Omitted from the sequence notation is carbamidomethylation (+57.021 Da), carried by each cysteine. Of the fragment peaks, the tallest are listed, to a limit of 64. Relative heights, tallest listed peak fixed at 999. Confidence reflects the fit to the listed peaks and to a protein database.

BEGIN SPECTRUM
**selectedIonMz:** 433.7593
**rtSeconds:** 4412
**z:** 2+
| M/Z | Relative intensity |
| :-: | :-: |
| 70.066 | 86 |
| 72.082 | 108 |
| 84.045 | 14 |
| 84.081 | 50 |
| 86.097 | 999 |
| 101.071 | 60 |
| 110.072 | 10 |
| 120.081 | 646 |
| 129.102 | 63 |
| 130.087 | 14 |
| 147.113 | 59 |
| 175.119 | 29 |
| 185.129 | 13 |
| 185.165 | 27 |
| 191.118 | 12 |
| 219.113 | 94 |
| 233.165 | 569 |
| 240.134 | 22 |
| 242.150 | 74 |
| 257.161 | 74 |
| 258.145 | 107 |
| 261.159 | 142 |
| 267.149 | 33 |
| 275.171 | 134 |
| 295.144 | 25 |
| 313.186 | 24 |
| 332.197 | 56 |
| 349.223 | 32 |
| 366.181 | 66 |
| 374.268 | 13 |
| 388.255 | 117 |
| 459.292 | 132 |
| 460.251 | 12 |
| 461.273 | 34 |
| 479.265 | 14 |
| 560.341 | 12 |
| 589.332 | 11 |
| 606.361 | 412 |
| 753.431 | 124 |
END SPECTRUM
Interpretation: LFFALQK
Estimated confidence: near certain
Formula: C44H67N9O9; Matched intensity: 92%; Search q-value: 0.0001; Residues the ladder does not order: none
Peak annotations: 86.097 immonium L/I; 120.081 immonium F; 233.165 a2+; 606.361 y5+; 261.159 b2+; 275.171 y2+; 459.292 y4+; 753.431 y6+; 388.255 y3+; 258.145 y2-NH3+; 219.113 FA internal; 257.161 y2-H2O+; 242.150 LQ internal; 366.181 FFA internal; 129.102 y1-H2O+; 101.071 immonium Q; 147.113 y1+; 332.197 FAL internal; 84.081 immonium K-NH3; 267.149 FF-CO internal; 295.144 FF internal; 313.186 ALQ internal; 479.265 b4+; 84.045 immonium Q-NH3; 130.087 y1-NH3+; 185.129 AL internal; 191.118 FA-CO internal; 589.332 y5-NH3+

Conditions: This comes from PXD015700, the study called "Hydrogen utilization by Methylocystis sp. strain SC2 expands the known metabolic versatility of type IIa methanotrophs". The sample material stems from Methylocystis hydrogenophila. Peptides were generated by digestion with trypsin. The spectra were recorded on Q Exactive.